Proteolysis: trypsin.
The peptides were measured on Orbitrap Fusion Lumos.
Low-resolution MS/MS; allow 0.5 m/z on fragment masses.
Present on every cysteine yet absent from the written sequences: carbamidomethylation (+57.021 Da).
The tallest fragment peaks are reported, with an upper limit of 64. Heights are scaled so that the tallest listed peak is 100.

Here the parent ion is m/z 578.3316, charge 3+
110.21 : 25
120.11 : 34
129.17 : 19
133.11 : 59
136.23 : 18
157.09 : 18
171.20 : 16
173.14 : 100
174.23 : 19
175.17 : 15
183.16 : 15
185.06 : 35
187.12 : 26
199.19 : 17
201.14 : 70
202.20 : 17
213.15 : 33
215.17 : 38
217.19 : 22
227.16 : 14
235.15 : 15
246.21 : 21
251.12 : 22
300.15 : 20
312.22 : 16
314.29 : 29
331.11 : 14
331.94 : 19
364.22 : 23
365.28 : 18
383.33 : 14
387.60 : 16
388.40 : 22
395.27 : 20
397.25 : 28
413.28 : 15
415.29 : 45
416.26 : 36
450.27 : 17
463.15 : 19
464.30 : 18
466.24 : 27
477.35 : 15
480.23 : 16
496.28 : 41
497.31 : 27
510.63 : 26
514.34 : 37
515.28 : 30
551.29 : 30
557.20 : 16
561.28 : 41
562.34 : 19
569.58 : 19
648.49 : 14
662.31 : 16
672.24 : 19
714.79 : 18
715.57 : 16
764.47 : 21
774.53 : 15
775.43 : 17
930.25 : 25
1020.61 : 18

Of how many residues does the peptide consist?
The peptide is 16 residues long.

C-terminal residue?
Asparagine, N.

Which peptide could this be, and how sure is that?
SLVDVVTPDVVIHLIN (high, 99%)

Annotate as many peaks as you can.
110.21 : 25 imm H
120.11 : 34 ?
129.17 : 19 ?
133.11 : 59 y1
136.23 : 18 ?
157.09 : 18 ?
171.20 : 16 ?
173.14 : 100 a2
174.23 : 19 ?
175.17 : 15 ?
183.16 : 15 b2-H2O
185.06 : 35 ?
187.12 : 26 ?
199.19 : 17 ?
201.14 : 70 b2
202.20 : 17 ?
213.15 : 33 ?
215.17 : 38 ?
217.19 : 22 ?
227.16 : 14 ?
235.15 : 15 ?
246.21 : 21 y2
251.12 : 22 ?
300.15 : 20 b3
312.22 : 16 ?
314.29 : 29 ?
331.11 : 14 ?
331.94 : 19 ?
364.22 : 23 ?
365.28 : 18 ?
383.33 : 14 ?
387.60 : 16 ?
388.40 : 22 ?
395.27 : 20 ?
397.25 : 28 b4-H2O or b8-H2O++
413.28 : 15 ?
415.29 : 45 b4
416.26 : 36 ?
450.27 : 17 ?
463.15 : 19 ?
464.30 : 18 ?
466.24 : 27 ?
477.35 : 15 ?
480.23 : 16 ?
496.28 : 41 y4
497.31 : 27 ?
510.63 : 26 y9++
514.34 : 37 b5
515.28 : 30 ?
551.29 : 30 ?
557.20 : 16 ?
561.28 : 41 y10++
562.34 : 19 ?
569.58 : 19 ?
648.49 : 14 ?
662.31 : 16 ?
672.24 : 19 ?
714.79 : 18 ?
715.57 : 16 ?
764.47 : 21 ?
774.53 : 15 ?
775.43 : 17 ?
930.25 : 25 ?
1020.61 : 18 ?

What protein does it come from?
Uncharacterized protein (SPN3US_0233, G5DEX6), residues 144 to 159.

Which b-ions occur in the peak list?
b2, b3, b4 and b5.

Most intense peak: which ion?
m/z 173.14: a2, the first 2 residues (SL), charge 1+, minus CO.

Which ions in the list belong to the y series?
y1, y2, y4, y9 and y10.